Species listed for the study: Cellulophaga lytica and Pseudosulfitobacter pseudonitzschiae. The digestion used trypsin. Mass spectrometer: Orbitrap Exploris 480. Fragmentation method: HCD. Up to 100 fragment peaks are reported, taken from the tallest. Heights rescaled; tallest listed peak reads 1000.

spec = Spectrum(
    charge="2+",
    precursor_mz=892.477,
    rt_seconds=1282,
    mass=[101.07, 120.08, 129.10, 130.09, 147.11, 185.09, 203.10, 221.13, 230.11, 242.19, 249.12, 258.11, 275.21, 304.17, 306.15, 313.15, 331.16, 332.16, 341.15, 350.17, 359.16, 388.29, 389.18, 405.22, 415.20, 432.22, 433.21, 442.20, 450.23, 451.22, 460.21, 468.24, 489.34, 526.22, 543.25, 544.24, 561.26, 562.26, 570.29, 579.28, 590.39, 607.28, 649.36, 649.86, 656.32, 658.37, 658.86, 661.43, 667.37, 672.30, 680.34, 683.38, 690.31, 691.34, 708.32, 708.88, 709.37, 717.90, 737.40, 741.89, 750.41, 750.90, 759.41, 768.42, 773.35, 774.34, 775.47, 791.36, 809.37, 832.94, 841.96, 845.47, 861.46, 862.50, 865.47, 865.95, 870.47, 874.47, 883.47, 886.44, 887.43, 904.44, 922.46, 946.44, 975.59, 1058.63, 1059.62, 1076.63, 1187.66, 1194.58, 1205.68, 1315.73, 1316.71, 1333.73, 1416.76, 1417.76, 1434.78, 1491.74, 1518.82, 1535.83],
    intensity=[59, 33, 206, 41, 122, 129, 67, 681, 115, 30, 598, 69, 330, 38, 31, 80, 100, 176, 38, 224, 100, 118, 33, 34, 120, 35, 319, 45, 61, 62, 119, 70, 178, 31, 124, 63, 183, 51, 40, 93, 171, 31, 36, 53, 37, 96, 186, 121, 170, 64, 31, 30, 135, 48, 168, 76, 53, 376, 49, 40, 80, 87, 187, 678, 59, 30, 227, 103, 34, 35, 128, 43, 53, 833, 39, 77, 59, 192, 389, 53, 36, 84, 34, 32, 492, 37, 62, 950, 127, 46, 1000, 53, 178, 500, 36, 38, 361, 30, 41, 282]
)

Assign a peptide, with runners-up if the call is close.
TFTTQETLSNATTIKK
Confidence: 99%
Other possibilities: none

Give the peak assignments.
{"101.07": "immonium Q", "120.08": "immonium F", "129.10": "y1-H2O", "130.09": "y1-NH3", "147.11": "y1", "185.09": "int. TT-H2O", "203.10": "int. TT", "221.13": "a2", "230.11": "int. TQ", "242.19": "int. IK", "249.12": "b2", "258.11": "int. QE", "275.21": "y2", "313.15": "int. TTQ-H2O", "331.16": "int. TTQ", "332.16": "b3-H2O", "341.15": "int. TQE-H2O", "350.17": "b3", "359.16": "int. TQE", "388.29": "y3", "433.21": "b4-H2O", "451.22": "b4", "460.21": "int. TTQE", "489.34": "y4", "561.26": "b5-H2O", "579.28": "b5", "590.39": "y5", "658.37": "y12-H2O 2+", "658.86": "y12-NH3 2+", "661.43": "y6", "667.37": "y12 2+", "690.31": "b6-H2O", "708.32": "b6", "708.88": "y13-H2O 2+", "709.37": "y13-NH3 2+", "717.90": "y13 2+", "759.41": "y14-H2O 2+", "768.42": "y14 2+", "775.47": "y7", "791.36": "b7-H2O", "809.37": "b7", "832.94": "y15-H2O 2+", "841.96": "y15 2+", "845.47": "y8-NH3", "862.50": "y8", "883.47": "p-H2O 2+", "904.44": "b8-H2O", "922.46": "b8", "975.59": "y9", "1058.63": "y10-H2O", "1059.62": "y10-NH3", "1076.63": "y10", "1187.66": "y11-H2O", "1194.58": "b11", "1205.68": "y11", "1315.73": "y12-H2O", "1316.71": "y12-NH3", "1333.73": "y12", "1417.76": "y13-NH3", "1434.78": "y13", "1491.74": "b14-H2O", "1518.82": "y14-NH3", "1535.83": "y14"}